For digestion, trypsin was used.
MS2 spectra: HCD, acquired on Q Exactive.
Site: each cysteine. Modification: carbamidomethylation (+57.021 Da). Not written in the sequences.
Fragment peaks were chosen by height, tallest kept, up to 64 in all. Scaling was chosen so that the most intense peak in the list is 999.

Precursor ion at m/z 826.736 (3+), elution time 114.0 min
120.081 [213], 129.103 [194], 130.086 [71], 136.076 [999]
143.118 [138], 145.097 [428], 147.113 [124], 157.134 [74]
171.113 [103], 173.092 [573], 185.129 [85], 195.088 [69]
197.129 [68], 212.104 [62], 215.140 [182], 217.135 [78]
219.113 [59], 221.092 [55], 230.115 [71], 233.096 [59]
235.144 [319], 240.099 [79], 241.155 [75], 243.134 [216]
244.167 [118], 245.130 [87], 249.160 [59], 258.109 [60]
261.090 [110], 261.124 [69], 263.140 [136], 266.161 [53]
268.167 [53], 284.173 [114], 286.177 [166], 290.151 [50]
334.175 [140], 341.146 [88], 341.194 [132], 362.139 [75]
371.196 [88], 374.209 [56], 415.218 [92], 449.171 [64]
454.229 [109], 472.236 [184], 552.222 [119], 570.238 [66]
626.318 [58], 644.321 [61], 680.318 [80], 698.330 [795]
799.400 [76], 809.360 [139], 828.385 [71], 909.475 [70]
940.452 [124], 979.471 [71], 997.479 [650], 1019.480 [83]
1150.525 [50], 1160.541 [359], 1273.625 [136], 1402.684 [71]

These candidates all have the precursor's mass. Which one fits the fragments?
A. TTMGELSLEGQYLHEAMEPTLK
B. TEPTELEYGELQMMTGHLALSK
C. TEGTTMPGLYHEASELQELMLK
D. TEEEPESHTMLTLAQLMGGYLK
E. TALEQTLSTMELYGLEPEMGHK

Best fit: E
b and y ions with a match: 2 for A, 1 for B, 1 for C, 2 for D and 14 for E.

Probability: 99%
Interpreted peaks:
- 136.076: Imm-Y
- 698.330: y6
- 997.479: y9
- 173.092: b2
- 145.097: a2
- 1160.541: y10
- 243.134: internal-LE
- 129.103: y1-H2O
- 472.236: y4
- 215.140: internal-TL
- 286.177: b3
- 334.175: internal-LYG
- 809.360: y7-H2O
- 143.118: internal-GL-CO
- 1273.625: y11
- 341.194: y3
- 147.113: y1
- 940.452: y8
- 552.222: internal-PEMGH
- 284.173: y2
- 261.090: internal-ME
- 171.113: internal-GL
- 415.218: b4
- 371.196: internal-LEQ
- 185.129: internal-AL
- 680.318: y6-H2O
- 240.099: internal-EQ-H2O
- 362.139: internal-TME
- 157.134: internal-AL-CO
- 230.115: internal-QT
- 979.471: y9-H2O
- 1402.684: y12
- 130.086: y1-NH3
- 195.088: internal-GH
- 197.129: internal-TL-H2O
- 449.171: internal-STME
- 212.104: internal-QT-H2O
- 644.321: b6
- 258.109: internal-EQ
- 233.096: internal-TM
- 626.318: b6-H2O
- 221.092: internal-YG
- 268.167: b3-H2O
- 266.161: y2-H2O